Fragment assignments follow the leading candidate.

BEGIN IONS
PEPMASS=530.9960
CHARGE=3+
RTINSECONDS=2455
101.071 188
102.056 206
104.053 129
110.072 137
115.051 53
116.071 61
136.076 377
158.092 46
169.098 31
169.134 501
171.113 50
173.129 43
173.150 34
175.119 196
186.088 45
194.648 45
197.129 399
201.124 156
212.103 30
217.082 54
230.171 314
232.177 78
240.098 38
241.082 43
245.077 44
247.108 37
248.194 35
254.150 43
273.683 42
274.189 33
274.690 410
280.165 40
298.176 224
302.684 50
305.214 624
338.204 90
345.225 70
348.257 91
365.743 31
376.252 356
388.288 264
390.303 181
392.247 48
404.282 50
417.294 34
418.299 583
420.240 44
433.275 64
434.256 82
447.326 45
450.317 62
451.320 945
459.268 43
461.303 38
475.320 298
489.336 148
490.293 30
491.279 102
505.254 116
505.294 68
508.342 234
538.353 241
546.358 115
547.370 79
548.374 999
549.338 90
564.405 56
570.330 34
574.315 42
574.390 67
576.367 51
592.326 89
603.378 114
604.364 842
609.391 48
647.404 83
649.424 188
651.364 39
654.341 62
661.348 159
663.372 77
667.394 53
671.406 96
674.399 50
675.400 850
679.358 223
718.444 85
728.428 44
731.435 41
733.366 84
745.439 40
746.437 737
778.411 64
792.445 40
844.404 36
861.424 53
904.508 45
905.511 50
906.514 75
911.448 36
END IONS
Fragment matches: 451.32 (y1 +K[TMTpro]), 548.37 (y2 +P), 274.69 (y2^2+), 649.42 (y3 +T), 376.25 (b1 +[TMTpro]-A), 475.32 (b2 +V), 604.36 (b3 +E), 675.40 (b4 +A), 746.44 (b5 +A), 365.74 (y4-H2O^2+), 728.43 (b5-H2O), 348.26 (a1), 447.33 (a2), 576.37 (a3), 647.40 (a4), 718.44 (a5), 280.17 (int. PVT-H2O), 298.18 (int. PVT), 102.06 (imm E), 305.21 (intact tag)
First choice: [TMTpro]-AVEAAPVTPK[TMTpro]
Assignment confidence: almost certain, 99%
Modifications: a TMTpro tag on the N-terminus and a TMTpro tag on K10
Formula: C60[13C]14H125N13[15N]4O20
Calculated mass: 1589.9638 Da
Observed mass: 1589.966 Da
Residues the ladder does not order: P6-V7
Apparently also in the isolation window: [TMTpro]-EASSLQYGK[TMTpro]/3 at m/z 530.97, with 505.29 (b2), 508.34 (y2), 592.33 (b3), 671.41 (y3), 679.36 (b4), 792.45 (b5)

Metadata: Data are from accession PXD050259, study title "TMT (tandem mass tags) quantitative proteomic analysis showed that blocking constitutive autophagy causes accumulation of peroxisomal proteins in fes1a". The sample was prepared from Arabidopsis thaliana. Experimental condition: material: seedlings; medium: MS solid medium. Digest: trypsin. Tandem mass spectra were obtained on Q Exactive HF by means of HCD fragmentation.